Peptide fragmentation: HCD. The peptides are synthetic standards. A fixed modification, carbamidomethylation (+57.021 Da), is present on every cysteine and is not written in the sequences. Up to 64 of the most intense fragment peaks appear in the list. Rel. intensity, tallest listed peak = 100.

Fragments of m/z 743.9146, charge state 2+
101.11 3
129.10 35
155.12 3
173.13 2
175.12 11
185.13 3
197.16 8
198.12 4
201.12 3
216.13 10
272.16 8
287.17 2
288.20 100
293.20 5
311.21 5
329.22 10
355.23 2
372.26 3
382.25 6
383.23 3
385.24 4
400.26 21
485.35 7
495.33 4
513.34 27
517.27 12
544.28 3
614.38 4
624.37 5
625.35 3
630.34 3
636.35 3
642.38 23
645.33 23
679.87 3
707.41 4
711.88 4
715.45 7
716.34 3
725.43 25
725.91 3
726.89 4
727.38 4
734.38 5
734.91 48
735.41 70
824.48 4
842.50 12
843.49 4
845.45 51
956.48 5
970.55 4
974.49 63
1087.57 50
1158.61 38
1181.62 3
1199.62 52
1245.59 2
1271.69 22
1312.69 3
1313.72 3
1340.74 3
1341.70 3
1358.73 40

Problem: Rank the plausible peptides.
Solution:
1) KSLALETVQNDLR [99%]

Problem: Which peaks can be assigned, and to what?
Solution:
288.20 y2
735.41 parent-NH3++
974.49 y8
1199.62 b11
845.45 y7
1087.57 y9
734.91 parent-H2O++
1358.73 y12
1158.61 y10
513.34 b5
725.43 b7-H2O
642.38 b6
645.33 y5
1271.69 y11
400.26 b4
842.50 b8
517.27 y4
175.12 y1
329.22 b3
216.13 b2
272.16 int SLA
485.35 a5
382.25 b4-H2O
956.48 y8-H2O
311.21 b3-H2O
624.37 b6-H2O
385.24 int SLAL
614.38 a6
970.55 b9
824.48 b8-H2O
198.12 b2-H2O
495.33 b5-H2O
727.38 y6-NH3
201.12 int SL
1341.70 y12-NH3
372.26 a4
383.23 b4-NH3
185.13 int LA
101.11 a1
679.87 y12++
625.35 b6-NH3
636.35 y11++
1181.62 b11-H2O
173.13 int SL-CO